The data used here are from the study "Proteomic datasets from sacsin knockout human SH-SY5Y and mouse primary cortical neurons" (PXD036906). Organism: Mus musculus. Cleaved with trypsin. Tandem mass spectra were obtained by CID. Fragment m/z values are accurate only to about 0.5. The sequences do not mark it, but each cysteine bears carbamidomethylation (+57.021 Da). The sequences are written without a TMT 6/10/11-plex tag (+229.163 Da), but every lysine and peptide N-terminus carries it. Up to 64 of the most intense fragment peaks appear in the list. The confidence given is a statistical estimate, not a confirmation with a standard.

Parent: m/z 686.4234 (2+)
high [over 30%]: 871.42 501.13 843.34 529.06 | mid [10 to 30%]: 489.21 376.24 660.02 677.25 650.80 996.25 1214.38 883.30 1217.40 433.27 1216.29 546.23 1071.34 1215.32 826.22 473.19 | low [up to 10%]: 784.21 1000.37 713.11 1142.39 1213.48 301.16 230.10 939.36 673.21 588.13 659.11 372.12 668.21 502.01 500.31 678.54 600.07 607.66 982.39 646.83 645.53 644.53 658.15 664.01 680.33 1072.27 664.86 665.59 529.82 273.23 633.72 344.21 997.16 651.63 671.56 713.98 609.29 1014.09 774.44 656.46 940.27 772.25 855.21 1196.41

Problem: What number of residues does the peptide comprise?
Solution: Number of residues: 8.

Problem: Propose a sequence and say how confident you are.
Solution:
* AAEPWVLK [0.99]

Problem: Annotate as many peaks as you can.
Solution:
301.16 b1
344.21 a2
372.12 b2
376.24 y1
473.19 a3
489.21 y2
501.13 b3
502.01 b3 M+1
588.13 y3
677.25 precursor-H2O++
774.44 y4
784.21 b5
871.42 y5
883.30 b6
982.39 y6-H2O
1000.37 y6
1071.34 y7
1072.27 y7 M+1